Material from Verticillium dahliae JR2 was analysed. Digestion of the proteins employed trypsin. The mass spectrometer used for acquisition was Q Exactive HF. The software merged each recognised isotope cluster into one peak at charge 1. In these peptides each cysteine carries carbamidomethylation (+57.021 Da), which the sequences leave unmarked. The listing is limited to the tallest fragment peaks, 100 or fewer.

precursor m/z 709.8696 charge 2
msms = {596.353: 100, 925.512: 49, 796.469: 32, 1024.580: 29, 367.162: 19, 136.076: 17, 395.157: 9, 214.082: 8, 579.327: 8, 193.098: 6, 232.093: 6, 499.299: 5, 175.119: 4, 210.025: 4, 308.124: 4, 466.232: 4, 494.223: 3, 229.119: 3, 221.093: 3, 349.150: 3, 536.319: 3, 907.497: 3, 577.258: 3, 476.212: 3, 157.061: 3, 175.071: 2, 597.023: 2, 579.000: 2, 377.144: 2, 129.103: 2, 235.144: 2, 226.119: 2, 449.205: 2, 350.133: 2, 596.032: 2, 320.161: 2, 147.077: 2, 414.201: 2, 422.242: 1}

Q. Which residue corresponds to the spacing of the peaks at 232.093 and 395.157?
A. Observed difference: 163.064. Matching residue: tyrosine (Y). Residue mass: 163.063.

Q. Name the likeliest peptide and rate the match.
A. SSGYVESLPPQVR [very strong]

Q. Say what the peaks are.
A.
* 175.119 = y1
* 499.299 = y4
* 596.353 = y5
* 796.469 = y7
* 925.512 = y8
* 1024.580 = y9
* 175.071 = b2
* 232.093 = b3
* 395.157 = b4
* 494.223 = b5
* 579.327 = y5-NH3
* 907.497 = y8-H2O
* 157.061 = b2-H2O
* 214.082 = b3-H2O
* 377.144 = b4-H2O
* 476.212 = b5-H2O
* 147.077 = a2
* 367.162 = a4
* 466.232 = a5
* 193.098 = int. GY-CO
* 221.093 = int. GY
* 226.119 = int. PQ
* 229.119 = int. VE
* 308.124 = int. SGY
* 320.161 = int. GYV
* 422.242 = int. PPQV
* 449.205 = int. GYVE
* 136.076 = imm. Y

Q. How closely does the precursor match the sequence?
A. m/z calculated: 709.8673. Resulting error: +3.2 ppm.

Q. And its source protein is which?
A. Nucleosome assembly protein (BJF96_g5876, A0AA45AKH8), residues 78 to 90; the same sequence is also encoded elsewhere (other genes: 1).

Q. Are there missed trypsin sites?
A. There are none.